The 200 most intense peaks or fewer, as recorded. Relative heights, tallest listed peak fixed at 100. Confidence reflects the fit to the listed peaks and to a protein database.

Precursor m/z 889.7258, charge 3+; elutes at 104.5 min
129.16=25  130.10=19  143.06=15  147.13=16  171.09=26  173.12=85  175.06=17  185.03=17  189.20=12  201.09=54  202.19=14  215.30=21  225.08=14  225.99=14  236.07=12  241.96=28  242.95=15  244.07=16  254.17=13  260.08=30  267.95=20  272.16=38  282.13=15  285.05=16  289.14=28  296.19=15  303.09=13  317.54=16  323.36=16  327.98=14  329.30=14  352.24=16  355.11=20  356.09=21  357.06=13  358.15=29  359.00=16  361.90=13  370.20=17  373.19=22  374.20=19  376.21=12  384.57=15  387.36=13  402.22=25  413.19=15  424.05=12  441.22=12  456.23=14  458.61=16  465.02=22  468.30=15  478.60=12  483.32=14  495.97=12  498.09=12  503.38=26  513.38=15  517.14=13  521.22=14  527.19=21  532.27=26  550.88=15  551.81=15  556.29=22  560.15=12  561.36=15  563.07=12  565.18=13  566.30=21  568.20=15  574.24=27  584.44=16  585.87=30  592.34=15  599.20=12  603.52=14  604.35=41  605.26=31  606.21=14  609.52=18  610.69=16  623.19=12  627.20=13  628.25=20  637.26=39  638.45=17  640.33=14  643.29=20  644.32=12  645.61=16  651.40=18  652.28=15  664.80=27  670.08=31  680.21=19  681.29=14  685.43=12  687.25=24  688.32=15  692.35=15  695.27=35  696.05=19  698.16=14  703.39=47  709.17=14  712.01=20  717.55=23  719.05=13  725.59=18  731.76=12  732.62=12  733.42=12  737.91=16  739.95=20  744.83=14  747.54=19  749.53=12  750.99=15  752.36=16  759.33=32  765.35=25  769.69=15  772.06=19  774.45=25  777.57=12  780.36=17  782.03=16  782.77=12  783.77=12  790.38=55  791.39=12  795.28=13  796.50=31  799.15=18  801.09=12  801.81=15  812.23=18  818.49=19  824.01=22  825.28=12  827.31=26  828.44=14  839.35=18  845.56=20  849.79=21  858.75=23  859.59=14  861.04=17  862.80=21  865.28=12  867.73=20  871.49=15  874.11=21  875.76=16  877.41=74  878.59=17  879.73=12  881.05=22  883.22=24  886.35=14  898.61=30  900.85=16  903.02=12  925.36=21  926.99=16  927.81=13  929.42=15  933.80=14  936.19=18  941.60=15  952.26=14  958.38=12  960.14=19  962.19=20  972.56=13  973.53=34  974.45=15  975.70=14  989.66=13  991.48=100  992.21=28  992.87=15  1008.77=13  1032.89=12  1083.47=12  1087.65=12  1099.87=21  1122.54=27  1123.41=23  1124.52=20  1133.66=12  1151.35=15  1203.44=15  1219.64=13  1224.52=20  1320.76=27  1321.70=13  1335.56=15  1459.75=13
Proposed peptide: TVAADQSATAPS(ph)S(ph)PTMNSSVTTINR (prob. 45%) / TVAADQS(ph)ATAPSS(ph)PTMNSSVTTINR (prob. 25%) / TVAADQSAT(ph)APSS(ph)PTMNSSVTTINR (prob. 15%)
Localization is not certain.
Source protein: Activator of SKN7 protein 10 (ASK10, P48361)
Residues: 1009-1033
Taxon: Saccharomyces cerevisiae
Matched peaks (first sequence): a2 = 173.12; y1 = 175.06; b2 = 201.09; b3-H2O = 254.17; b3 = 272.16; y2 = 289.14; y3 = 402.22; y5 = 604.35; y13-H3PO4++ = 695.27; y6 = 703.39; y7 = 790.38; y7 isotope = 791.39; y8 = 877.41; y8 isotope = 878.59; y9-H2O = 973.53; y9 = 991.48; y10 = 1122.54; y10 isotope = 1123.41; b22++ = 1133.66

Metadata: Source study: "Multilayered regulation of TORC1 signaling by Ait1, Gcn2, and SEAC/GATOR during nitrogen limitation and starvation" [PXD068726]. This sample is of Saccharomyces cerevisiae origin. The sample was digested using trypsin. Note that the instrument was Orbitrap Fusion Lumos. MS2 resolution: low (0.5 m/z tolerance).